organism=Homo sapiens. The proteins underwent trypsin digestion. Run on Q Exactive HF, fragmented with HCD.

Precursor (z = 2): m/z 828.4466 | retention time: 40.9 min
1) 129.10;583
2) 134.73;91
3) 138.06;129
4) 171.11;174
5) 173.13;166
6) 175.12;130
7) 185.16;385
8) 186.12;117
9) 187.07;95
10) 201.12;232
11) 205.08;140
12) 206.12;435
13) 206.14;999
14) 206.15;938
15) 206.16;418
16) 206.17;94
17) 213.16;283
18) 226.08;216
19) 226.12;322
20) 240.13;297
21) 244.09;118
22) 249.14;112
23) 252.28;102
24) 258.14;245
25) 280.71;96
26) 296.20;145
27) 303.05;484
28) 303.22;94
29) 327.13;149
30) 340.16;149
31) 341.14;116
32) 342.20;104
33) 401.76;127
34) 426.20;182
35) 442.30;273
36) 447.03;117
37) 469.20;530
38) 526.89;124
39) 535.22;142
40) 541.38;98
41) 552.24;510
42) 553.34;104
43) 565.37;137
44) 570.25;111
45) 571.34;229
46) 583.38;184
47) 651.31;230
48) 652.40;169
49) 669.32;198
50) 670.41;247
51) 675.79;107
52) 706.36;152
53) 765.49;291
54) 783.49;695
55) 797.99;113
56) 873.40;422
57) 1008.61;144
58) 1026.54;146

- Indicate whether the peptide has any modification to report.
  No reportable modification.

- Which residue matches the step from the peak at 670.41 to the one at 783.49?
  Difference 113.08, in line with leucine or isoleucine (L/I) (residue mass 113.08).

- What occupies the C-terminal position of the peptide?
  D = aspartate.

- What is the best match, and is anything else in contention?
  LVEKLSLPQNETVAD, near certain, 99%

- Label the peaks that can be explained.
  205.08 -> y2, 873.40 -> y8, 213.16 -> b2, 342.20 -> b3, 583.38 -> b5, 670.41 -> b6, 783.49 -> b7, 1008.61 -> b9, 187.07 -> y2-H2O, 565.37 -> b5-H2O, 652.40 -> b6-H2O, 765.49 -> b7-H2O, 185.16 -> a2, 340.16 -> int. PQN, 442.30 -> int. KLSL, 469.20 -> int. PQNE, 570.25 -> int. PQNET, 669.32 -> int. PQNETV

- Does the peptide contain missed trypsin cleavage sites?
  Cleavage was missed after K4, for a total of 1.

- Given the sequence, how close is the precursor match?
  Calculation gives m/z 828.4462, hence an error of +0.5 ppm.

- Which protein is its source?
  Echinoderm microtubule-associated protein-like 4 (EML4, Q9HC35), residues 864 to 878.

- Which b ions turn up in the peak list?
  b2, b3, b5, b6, b7 and b9.